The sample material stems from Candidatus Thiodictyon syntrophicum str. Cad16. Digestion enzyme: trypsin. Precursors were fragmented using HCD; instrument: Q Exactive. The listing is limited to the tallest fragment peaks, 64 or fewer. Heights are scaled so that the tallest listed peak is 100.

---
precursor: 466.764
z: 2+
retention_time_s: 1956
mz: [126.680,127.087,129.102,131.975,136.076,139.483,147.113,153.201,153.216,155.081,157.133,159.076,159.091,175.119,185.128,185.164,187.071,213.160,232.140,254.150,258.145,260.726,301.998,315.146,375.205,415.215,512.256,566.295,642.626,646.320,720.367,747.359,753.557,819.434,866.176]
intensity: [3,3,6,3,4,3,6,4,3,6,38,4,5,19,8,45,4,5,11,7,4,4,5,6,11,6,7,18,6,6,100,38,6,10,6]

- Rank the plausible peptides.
  * LVGPVYER - 0.95

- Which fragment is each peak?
  720.367 (y6), 185.164 (a2), 175.119 (y1), 566.295 (y4), 819.434 (y7), 254.150 (int. VGP), 155.081 (int. GP), 646.320 (y5-NH3), 213.160 (b2), 136.076 (immonium Y), 127.087 (int. GP-CO)